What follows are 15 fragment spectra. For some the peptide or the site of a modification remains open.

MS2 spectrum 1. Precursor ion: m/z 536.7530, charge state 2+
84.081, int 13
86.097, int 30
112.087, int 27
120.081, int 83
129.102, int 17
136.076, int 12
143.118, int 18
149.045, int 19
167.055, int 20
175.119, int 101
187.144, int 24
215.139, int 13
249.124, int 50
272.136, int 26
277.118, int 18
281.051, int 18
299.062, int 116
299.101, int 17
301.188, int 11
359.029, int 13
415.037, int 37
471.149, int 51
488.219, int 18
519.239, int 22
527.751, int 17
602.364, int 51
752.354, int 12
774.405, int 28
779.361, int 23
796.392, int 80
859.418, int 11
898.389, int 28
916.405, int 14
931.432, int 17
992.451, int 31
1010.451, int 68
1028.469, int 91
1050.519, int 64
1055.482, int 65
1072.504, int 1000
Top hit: not identified

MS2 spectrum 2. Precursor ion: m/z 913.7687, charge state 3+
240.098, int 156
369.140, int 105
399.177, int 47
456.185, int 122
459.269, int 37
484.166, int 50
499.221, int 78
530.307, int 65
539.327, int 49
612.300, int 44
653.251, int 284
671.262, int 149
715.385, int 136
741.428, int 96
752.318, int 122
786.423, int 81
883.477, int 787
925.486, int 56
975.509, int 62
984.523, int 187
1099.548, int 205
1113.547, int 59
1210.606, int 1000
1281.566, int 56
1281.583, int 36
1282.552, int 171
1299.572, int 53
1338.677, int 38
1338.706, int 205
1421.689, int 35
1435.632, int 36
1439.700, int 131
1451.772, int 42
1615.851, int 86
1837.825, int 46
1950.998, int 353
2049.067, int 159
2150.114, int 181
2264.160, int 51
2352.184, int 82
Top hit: QAGDEIWTHFNPGWDTPAGQAAAAAR via the M+1 peak
Posterior probability: 0.90
Competing matches: none close
Fragment annotation: b3-NH3 (240.098), internal HFN (399.177), internal PGWD (456.185), y5 (459.269), b5-NH3 (484.166), y6 (530.307), y8 (715.385), y9 (786.423), y10 (883.477), y11 (984.523), y12 (1099.548), b11-H2O (1281.566), b11-NH3 (1282.552), b11 (1299.572), y15-H2O (1421.689), b13-H2O (1435.632), y15 (1439.700)

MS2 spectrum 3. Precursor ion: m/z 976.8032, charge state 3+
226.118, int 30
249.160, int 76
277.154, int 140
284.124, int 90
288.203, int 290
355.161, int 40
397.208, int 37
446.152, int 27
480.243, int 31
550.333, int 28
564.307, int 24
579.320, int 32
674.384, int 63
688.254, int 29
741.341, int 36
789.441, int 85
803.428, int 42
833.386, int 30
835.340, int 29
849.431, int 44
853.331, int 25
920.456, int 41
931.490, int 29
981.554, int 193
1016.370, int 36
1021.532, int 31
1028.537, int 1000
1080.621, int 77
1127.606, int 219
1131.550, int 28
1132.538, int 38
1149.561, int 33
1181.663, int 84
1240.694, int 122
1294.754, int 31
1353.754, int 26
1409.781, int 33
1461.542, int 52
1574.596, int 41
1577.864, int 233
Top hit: SMADETAFYSADGDLLIVPQEGTLDIR via the M+1 peak
Posterior probability: 0.90
Competing matches: none close
Fragment annotation: internal PQ (226.118), y2 (288.203), internal PQE (355.161), y10++ (564.307), y6 (674.384), b7-H2O (688.254), y7 (803.428), b8-H2O (835.340), b8 (853.331), y8 (931.490), y9 (1028.537), y10 (1127.606), y11 (1240.694), b14 (1461.542)

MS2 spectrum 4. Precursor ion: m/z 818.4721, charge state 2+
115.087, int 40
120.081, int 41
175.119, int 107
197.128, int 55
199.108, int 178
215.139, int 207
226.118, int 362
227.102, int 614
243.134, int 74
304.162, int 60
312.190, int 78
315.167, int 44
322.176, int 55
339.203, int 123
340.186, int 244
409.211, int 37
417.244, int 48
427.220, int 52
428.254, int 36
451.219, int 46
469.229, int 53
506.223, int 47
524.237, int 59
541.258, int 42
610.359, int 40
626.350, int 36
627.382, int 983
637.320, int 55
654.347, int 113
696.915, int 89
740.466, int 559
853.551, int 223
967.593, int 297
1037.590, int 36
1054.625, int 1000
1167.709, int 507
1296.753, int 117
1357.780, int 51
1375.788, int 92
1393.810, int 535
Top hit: ELPQ[+0.9840]ISNLLPLLER
Posterior probability: 0.99
Competing matches: none close
Error: +3.3 ppm
Fragment annotation: y1 (175.119), internal PQ[+0.9840]-CO (199.108), a2 (215.139), internal PQ[+0.9840] (227.102), b2 (243.134), y2 (304.162), a3 (312.190), internal ISN (315.167), b3-H2O (322.176), b3 (340.186), y3 (417.244), internal PQ[+0.9840]IS (427.220), b4-H2O (451.219), b4 (469.229), internal PQ[+0.9840]ISN (541.258), y5-NH3 (610.359), y5 (627.382), internal PQ[+0.9840]ISNL (654.347), y6 (740.466), y7 (853.551), y8 (967.593), y9-NH3 (1037.590), y9 (1054.625), y10 (1167.709), y11 (1296.753), y12-H2O (1375.788), y12 (1393.810)

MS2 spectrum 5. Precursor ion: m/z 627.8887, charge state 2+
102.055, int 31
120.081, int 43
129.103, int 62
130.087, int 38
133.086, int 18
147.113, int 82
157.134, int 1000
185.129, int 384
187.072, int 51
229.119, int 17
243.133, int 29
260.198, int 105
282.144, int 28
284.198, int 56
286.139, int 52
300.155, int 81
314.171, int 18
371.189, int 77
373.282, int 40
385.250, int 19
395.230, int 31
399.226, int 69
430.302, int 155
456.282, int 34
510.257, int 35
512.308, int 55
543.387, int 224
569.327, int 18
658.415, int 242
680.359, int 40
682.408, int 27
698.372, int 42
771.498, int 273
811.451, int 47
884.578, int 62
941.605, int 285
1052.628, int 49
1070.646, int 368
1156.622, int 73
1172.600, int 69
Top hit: AIEGLLDLGILK
Posterior probability: 0.99
Competing matches: none close
Error: +2.7 ppm
Fragment annotation: E immonium (102.055), y1-H2O (129.103), y1-NH3 (130.087), y1 (147.113), a2 (157.134), b2 (185.129), internal EG (187.072), internal LD (229.119), internal IE (243.133), y2 (260.198), internal IEG-H2O (282.144), internal GLL (284.198), internal DLG (286.139), internal IEG (300.155), b3 (314.171), b4 (371.189), y3 (373.282), internal GLLD (399.226), y4 (430.302), y5 (543.387), y6 (658.415), y7 (771.498), y8 (884.578), y9 (941.605), y10-H2O (1052.628), y10 (1070.646)

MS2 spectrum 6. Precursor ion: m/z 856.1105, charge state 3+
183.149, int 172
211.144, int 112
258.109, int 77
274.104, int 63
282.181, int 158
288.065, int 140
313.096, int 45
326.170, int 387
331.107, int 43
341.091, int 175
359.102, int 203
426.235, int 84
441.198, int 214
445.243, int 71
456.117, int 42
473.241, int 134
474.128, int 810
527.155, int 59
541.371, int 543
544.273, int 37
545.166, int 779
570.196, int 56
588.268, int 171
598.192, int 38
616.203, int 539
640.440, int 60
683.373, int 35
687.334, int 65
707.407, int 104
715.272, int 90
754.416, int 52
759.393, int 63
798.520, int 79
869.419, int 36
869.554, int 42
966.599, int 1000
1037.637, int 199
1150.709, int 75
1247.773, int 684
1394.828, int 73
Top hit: C[+57.0215]GSADAAVDPIDFPIAPASAVPIALK
Posterior probability: 0.90
Competing matches: none close
Error: -2.0 ppm
Fragment annotation: internal ADA (258.109), internal SAD (274.104), internal PIA (282.181), internal DPI (326.170), internal PASAV (426.235), internal DPID (441.198), internal PIDF (473.241), y5 (541.371), y6 (640.440), internal PIDFPI (683.373), y9 (869.554), y10 (966.599), y11 (1037.637), y13 (1247.773)

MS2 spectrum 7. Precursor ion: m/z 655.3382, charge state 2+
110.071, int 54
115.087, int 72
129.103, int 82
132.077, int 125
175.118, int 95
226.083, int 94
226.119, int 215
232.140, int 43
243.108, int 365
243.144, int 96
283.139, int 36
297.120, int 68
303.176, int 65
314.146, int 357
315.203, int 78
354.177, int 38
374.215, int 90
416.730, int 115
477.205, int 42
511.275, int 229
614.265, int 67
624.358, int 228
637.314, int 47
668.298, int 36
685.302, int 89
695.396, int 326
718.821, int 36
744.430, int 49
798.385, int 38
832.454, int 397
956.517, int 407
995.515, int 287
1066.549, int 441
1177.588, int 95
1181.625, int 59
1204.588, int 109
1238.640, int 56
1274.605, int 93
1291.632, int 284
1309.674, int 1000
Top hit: NQAYHAIHAAGR via the M+1 peak
Posterior probability: 0.90
Competing matches: none close
Fragment annotation: H immonium (110.071), y1 (175.118), b2-NH3 (226.083), y2 (232.140), b2 (243.108), b3-NH3 (297.120), y3 (303.176), b3 (314.146), y4 (374.215), y8++ (416.730), b4 (477.205), y5 (511.275), b5 (614.265), y6 (624.358), b6 (685.302), y7 (695.396), b7 (798.385), y8 (832.454), y9 (995.515), y10 (1066.549), y11-NH3 (1177.588)

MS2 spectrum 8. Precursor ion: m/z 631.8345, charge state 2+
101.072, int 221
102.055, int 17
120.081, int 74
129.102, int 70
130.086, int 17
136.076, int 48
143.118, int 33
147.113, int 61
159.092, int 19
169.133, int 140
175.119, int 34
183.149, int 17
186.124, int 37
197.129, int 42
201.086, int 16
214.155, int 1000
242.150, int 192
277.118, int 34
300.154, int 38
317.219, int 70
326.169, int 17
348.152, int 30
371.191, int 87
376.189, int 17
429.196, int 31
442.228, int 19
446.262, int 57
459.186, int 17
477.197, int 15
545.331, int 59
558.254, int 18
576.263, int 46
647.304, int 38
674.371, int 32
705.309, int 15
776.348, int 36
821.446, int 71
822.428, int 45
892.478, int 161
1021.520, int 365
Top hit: [+57.0215]-AIEAFEVEAVK
Posterior probability: 0.65
Competing matches: none of these - 0.35
Fragment annotation: a1 (101.072), E immonium (102.055), F immonium (120.081), y1-H2O (129.102), y1-NH3 (130.086), y1 (147.113), internal EA (201.086), a2 (214.155), b2 (242.150), internal FE (277.118), internal VEA (300.154), y3 (317.219), b3 (371.191), internal FEV (376.189), internal EVEA (429.196), b4 (442.228), y4 (446.262), internal EAFE (477.197), y5 (545.331), y6 (674.371), y7 (821.446), y8 (892.478), y9 (1021.520)

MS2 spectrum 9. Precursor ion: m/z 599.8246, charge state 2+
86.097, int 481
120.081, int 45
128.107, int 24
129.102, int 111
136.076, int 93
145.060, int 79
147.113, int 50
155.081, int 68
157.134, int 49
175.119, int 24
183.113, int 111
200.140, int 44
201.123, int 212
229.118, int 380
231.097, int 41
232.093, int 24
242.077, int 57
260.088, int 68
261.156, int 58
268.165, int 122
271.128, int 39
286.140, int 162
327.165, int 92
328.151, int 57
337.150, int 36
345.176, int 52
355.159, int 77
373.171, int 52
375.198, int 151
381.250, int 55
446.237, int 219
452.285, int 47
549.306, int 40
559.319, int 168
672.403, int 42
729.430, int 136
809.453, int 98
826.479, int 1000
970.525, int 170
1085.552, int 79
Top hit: LDGSPGLLANNK
Posterior probability: 0.99
Competing matches: none close
Error: -0.6 ppm
Fragment annotation: L/I immonium (86.097), y1-H2O (129.102), internal GS (145.060), y1 (147.113), internal PG (155.081), a2 (201.123), b2 (229.118), internal DGS-H2O (242.077), internal DGS (260.088), y2 (261.156), internal PGL (268.165), b3 (286.140), a4 (345.176), b4-H2O (355.159), b4 (373.171), y3 (375.198), internal PGLL (381.250), y4 (446.237), internal PGLLA (452.285), y5 (559.319), y6 (672.403), y7 (729.430), y8-NH3 (809.453), y8 (826.479), y10 (970.525), y11 (1085.552)

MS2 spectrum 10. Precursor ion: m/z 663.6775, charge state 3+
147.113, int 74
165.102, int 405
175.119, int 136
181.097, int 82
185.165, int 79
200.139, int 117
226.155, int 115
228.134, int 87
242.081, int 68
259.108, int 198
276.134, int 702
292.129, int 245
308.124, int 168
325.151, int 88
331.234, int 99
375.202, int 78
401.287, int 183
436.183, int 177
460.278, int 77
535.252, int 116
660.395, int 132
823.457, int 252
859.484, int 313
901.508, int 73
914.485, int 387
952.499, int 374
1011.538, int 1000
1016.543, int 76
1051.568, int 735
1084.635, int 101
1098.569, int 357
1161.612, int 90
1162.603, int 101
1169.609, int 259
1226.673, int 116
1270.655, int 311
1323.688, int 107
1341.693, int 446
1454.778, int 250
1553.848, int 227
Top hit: SGYQVIATASPHNFDLLR
Posterior probability: 0.99
Competing matches: none close
Error: -0.5 ppm
Fragment annotation: y1 (175.119), internal QV-CO (200.139), internal QV (228.134), internal YQ (292.129), b3 (308.124), y3 (401.287), b4 (436.183), b5 (535.252), y7 (914.485), y8 (1011.538), y9 (1098.569), y10 (1169.609), y11 (1270.655), y12-H2O (1323.688), y12 (1341.693), y13 (1454.778), y14 (1553.848)

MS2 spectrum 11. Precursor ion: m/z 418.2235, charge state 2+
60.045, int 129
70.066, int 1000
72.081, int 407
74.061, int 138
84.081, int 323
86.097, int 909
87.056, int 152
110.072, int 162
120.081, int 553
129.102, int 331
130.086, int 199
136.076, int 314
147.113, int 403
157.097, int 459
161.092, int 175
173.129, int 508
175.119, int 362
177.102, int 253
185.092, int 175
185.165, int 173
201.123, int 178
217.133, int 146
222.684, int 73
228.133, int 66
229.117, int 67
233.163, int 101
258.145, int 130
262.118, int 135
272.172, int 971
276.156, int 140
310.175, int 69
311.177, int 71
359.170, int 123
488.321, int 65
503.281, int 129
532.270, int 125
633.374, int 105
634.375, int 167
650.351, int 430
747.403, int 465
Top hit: SPFNLEK via the M+1 peak
Posterior probability: 0.99
Competing matches: none close
Fragment annotation: a1 (60.045), P immonium (70.066), K-NH3 immonium (84.081), L/I immonium (86.097), N immonium (87.056), F immonium (120.081), y1-H2O (129.102), y1-NH3 (130.086), y1 (147.113), a2 (157.097), b2 (185.092), internal NL (228.133), y2-H2O (258.145), internal FN (262.118), y2 (276.156), internal PFN (359.170), y4 (503.281), y5 (650.351), y6 (747.403)

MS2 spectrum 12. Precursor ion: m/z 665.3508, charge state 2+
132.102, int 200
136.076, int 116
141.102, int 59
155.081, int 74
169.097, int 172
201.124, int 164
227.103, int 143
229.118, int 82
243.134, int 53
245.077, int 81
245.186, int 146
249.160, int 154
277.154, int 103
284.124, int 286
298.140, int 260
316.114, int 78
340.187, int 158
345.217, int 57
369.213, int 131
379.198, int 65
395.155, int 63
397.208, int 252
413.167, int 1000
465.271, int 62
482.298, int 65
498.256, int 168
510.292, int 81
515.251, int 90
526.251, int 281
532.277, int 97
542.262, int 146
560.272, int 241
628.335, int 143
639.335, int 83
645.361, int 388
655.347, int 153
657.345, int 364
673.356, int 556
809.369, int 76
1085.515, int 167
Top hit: YLGPEIPAEDLL
Posterior probability: 0.90
Competing matches: none close
Error: +0.5 ppm
Fragment annotation: y1 (132.102), Y immonium (136.076), y2 (245.186), a2 (249.160), b2 (277.154), internal GPE (284.124), internal PAE (298.140), internal AED (316.114), internal PEI (340.187), internal LGPE (397.208), internal PAED (413.167), internal PAEDL (526.251), a5 (532.277), b5-H2O (542.262), b5 (560.272), y6-H2O (639.335), a6 (645.361), b6-H2O (655.347), y6 (657.345), b6 (673.356), b10 (1085.515)

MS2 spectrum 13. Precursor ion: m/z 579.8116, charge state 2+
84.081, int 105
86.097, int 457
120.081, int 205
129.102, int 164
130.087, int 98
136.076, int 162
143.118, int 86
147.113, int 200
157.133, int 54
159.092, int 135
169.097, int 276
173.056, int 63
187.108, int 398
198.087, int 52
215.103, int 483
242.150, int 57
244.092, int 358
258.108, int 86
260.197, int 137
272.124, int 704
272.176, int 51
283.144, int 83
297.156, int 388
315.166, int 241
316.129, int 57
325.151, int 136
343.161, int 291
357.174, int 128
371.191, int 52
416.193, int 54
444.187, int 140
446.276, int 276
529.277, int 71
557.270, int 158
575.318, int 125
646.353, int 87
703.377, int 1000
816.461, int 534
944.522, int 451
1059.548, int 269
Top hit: VDGAIGAEWLK
Posterior probability: 0.99
Competing matches: none close
Error: +0.5 ppm
Fragment annotation: K-NH3 immonium (84.081), L/I immonium (86.097), y1-H2O (129.102), y1-NH3 (130.087), y1 (147.113), W immonium (159.092), internal DG (173.056), a2 (187.108), b2 (215.103), internal GAI (242.150), internal DGA (244.092), internal GAE (258.108), y2 (260.197), b3 (272.124), y5-NH3++ (315.166), internal EW (316.129), b4-H2O (325.151), b4 (343.161), internal DGAI (357.174), internal IGAE (371.191), internal GAEW (444.187), y3 (446.276), y4 (575.318), y5 (646.353), y6 (703.377), y7 (816.461), y9 (944.522), y10 (1059.548)

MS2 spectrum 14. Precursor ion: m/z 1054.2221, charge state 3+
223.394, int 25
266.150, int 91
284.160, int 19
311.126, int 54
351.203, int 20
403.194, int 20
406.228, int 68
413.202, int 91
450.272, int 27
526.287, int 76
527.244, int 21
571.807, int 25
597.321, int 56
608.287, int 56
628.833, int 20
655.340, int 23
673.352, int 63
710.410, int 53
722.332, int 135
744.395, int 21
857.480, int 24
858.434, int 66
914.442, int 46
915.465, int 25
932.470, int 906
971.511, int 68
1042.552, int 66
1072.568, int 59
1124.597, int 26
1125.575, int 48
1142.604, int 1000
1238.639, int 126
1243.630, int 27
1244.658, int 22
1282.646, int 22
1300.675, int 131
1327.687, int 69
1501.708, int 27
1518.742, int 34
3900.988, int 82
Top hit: ALPSVELFNALTTTALW[+31.9898]GTPLPLNSDGTTK
Posterior probability: 0.40
Competing matches: none of these - 0.60
Fragment annotation: internal PSV-H2O (266.150), internal PSV (284.160), b4-H2O (351.203), y4 (406.228), internal PSVE (413.202), b5-H2O (450.272), internal PSVEL (526.287), internal PLNSD (527.244), y11++ (571.807), b6 (597.321), y6 (608.287), internal PSVELF (673.352), b7 (710.410), y7 (722.332), b8 (857.480), y9-H2O (914.442), y9 (932.470), b9 (971.511), b10 (1042.552), y11-H2O (1124.597), y11-NH3 (1125.575), y11 (1142.604), y12 (1243.630), y24++ (1282.646), y13 (1300.675), y14-NH3 (1501.708), y14 (1518.742)

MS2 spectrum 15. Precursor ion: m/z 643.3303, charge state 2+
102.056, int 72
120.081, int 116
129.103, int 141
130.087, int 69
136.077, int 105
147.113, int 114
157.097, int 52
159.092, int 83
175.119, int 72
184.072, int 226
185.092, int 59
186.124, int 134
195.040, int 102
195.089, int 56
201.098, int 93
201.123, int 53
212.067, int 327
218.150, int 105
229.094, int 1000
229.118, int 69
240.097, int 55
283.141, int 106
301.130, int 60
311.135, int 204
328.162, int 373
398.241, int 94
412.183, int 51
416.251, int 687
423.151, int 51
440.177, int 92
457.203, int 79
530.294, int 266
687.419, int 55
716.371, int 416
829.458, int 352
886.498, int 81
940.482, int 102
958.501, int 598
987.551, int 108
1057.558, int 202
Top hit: NNVELWNPTAK
Posterior probability: 0.99
Competing matches: none close
Error: -0.2 ppm
Fragment annotation: E immonium (102.056), y1-H2O (129.103), y1-NH3 (130.087), y1 (147.113), W immonium (159.092), a2 (201.098), y2-NH3 (201.123), b2-NH3 (212.067), y2 (218.150), b2 (229.094), internal VE (229.118), internal WN (301.130), b3-NH3 (311.135), b3 (328.162), y4-H2O (398.241), y4 (416.251), b4-NH3 (440.177), b4 (457.203), y5 (530.294), y6 (716.371), y7 (829.458), y8-H2O (940.482), y8 (958.501)

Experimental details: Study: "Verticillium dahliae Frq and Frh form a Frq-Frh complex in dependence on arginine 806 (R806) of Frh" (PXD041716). Species of origin: Verticillium dahliae JR2. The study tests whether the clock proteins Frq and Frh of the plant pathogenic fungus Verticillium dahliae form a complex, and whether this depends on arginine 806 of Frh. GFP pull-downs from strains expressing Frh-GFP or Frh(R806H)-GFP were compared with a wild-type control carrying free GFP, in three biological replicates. Enzyme used for proteolysis: trypsin. Source instrument: Q Exactive HF. The peak lists were processed by MaxQuant, which moves fragments of known charge to their 1+ m/z.